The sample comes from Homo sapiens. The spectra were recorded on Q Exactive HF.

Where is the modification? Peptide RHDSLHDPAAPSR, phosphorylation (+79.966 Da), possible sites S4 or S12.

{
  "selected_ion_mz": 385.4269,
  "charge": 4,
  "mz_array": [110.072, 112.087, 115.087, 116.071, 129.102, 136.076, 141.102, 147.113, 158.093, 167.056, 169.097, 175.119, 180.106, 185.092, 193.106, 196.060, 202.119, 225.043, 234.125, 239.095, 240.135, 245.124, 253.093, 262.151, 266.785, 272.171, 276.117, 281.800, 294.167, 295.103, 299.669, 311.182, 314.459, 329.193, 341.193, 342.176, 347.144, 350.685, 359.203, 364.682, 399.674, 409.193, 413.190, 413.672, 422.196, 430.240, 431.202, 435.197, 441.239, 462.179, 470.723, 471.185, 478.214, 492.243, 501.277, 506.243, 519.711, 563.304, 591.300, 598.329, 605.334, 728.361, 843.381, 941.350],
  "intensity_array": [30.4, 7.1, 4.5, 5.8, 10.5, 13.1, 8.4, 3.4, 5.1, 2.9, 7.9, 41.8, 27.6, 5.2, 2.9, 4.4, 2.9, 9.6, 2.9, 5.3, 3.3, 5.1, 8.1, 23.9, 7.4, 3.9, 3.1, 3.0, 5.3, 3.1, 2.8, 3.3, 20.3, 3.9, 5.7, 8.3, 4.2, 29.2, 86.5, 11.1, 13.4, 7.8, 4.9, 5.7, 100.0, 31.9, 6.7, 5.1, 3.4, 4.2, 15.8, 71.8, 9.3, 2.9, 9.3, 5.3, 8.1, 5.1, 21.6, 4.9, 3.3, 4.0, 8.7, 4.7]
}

The modification is placed on S4, which gives RHDS(ph)LHDPAAPSR. Modification at S4 explains y3+ at 359.203, y4+ at 430.240 and b7++ at 471.185; modification at S12 does not.

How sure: very high, 99%
Ions assigned: 175.12 y1+ +R, 262.15 y2+ +S, 359.20 y3+ +P, 180.11 y3++, 430.24 y4+ +A, 501.28 y5+ +A, 598.33 y6+ +P, 299.67 y6++, 294.17 b2+ +RH, 409.19 b3+ +D, 413.67 b6++ +S(ph)LH, 276.12 b6+++, 471.19 b7++ +D, 314.46 b7+++, 519.71 b8++ +P, 158.09 y1-NH3+, 245.12 y2-NH3+, 341.19 y3-H2O+, 342.18 y3-NH3+, 478.21 b4-H3PO4+, 591.30 b5-H3PO4+, 728.36 b6-H3PO4+, 364.68 b6-H3PO4++, 843.38 b7-H3PO4+, 422.20 b7-H3PO4++, 462.18 b7-H2O++, 470.72 b8-H3PO4++, 506.24 b9-H3PO4++, 141.10 PA-CO internal, 169.10 PA internal, 185.09 PS internal, 240.14 PAA internal, 253.09 HD internal, 110.07 imm(H), 112.09 imm(R-NH3)